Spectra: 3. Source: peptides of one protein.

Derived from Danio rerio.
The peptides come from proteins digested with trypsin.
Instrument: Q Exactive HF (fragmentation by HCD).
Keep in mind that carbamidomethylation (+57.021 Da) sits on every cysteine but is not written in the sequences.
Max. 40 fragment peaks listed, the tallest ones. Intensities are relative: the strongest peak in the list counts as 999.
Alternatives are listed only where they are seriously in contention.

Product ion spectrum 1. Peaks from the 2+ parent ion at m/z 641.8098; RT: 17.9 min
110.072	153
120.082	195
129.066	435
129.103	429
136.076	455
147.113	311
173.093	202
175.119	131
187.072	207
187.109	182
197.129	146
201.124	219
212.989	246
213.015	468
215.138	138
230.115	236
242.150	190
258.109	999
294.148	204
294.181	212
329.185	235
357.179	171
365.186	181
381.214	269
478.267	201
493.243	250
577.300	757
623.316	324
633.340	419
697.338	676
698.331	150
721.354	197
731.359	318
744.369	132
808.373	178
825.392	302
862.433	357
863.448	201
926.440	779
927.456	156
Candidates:
1) AGEVTQGFGAAM[+15.9949]K (99%)
Explained peaks: b3 258.109, y9 926.440, y7 697.338, b2 129.066, y1-18 129.103, y7-64 633.340, y1 147.113, y8 825.392, y5 493.243, a3 230.115, a4 329.185, int. VT 201.124, int. GE 187.072, y2 294.148, F immonium 120.082, y3 365.186, y8-17 808.373, b4 357.179

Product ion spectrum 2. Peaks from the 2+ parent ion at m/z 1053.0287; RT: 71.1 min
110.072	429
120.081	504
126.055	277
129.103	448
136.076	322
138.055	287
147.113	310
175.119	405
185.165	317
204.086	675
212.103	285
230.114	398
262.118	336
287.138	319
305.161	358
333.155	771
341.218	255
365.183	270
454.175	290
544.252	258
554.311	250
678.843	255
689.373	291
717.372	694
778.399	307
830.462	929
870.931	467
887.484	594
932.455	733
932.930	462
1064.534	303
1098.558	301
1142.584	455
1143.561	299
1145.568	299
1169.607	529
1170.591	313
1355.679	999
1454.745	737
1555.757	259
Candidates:
1) VIGFHYLGPNAGEVTQGFGAA (99%)
Explained peaks: b13 1355.679, b7 830.462, int. QGF 333.155, b14 1454.745, b6 717.372, b8 887.484, b11 1169.607, F immonium 120.081, b17^2+ 870.931, H immonium 110.072, int. TQ 230.114, int. GFG 262.118, Y immonium 136.076, a2 185.165, b15^2+ 778.399, b10 1098.558, a6 689.373, int. PN 212.103, y4 365.183, b5 554.311

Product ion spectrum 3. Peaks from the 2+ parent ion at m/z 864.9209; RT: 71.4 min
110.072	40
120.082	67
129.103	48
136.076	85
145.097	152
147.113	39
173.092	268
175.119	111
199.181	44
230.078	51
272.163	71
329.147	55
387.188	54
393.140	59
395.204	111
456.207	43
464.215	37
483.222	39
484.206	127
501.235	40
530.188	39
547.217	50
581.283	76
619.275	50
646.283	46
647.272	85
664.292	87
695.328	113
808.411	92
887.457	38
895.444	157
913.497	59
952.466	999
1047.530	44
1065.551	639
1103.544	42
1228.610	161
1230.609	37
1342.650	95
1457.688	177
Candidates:
1) TAVN[+0.9840]NYIGSLNWGYR (99%)
Explained peaks: y8 952.466, y9 1065.551, b2 173.092, y12 1457.688, y10 1228.610, y7 895.444, a2 145.097, b5-17 484.206, y5 695.328, y1 175.119, y3 395.204, y11 1342.650, y6 808.411, b6 664.292, b6-17 647.272, Y immonium 136.076, y4 581.283, b3 272.163, int. N[+0.9840]NY 393.140, int. VN[+0.9840]N 329.147, b4 387.188, int. N[+0.9840]N 230.078, b6-18 646.283, y9-18 1047.530, b5 501.235, b5-18 483.222

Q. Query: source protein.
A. thioredoxin-disulfide reductase (NADPH) (txnrd3, A0A8M1PCD1).

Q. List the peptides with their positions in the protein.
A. TAVNNYIGSLNWGYR (206-220), VIGFHYLGPNAGEVTQGFGAA (538-558), AGEVTQGFGAAMK (548-560).

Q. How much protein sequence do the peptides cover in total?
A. 6% coverage, from 38 of 602 residues.